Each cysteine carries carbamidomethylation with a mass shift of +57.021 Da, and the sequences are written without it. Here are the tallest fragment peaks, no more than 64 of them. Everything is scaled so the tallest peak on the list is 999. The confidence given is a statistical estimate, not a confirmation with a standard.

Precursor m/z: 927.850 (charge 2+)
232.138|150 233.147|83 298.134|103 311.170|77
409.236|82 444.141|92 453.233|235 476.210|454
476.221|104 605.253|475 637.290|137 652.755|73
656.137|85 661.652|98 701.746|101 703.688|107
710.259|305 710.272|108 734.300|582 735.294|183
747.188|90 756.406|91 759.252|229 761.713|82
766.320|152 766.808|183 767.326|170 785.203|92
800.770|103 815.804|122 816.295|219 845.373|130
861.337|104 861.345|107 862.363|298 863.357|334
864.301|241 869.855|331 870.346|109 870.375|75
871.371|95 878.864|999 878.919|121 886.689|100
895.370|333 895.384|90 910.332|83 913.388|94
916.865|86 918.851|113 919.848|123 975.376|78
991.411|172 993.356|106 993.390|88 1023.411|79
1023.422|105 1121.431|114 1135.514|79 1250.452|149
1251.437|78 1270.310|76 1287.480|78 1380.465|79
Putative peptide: (pyro)-QLLDS(ph)DEEQEEDEGR
Confidence in the match: 99%
Modifications: cyclisation to pyroglutamate on the N-terminus and phosphorylation on S5
Formula: C70H108N19O38P
Theoretical neutral mass: 1853.6840 Da
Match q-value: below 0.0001
Taxon: Homo sapiens
Order not shown by the fragments: Q1-L2, S5-E7, D12-E13, G14-R15
Peak labels:
- 232.14: y2
- 476.21: y4
- 605.25: y5
- 734.30: y6
- 862.36: y7
- 991.41: y8
- 701.75: y11(2+)
- 759.25: y12(2+)
- 815.80: y13(2+)
- 453.23: b4
- 864.30: b7
- 993.36: b8
- 1250.45: b10
- 652.76: y11-H3PO4(2+)
- 710.26: y12-H3PO4(2+)
- 766.81: y13-H3PO4(2+)
- 637.29: b6-H3PO4
- 766.32: b7-H3PO4
- 895.37: b8-H3PO4
- 1023.42: b9-H3PO4
- 878.86: parent-H3PO4(2+)
- 918.85: parent-H2O(2+)

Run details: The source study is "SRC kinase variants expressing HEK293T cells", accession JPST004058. Sampled organism(s): Homo sapiens. Sample conditions: strain: HEK293T; material: cell lysate; extract: TiO2 phosphopeptide enrichment. Proteolysis: trypsin.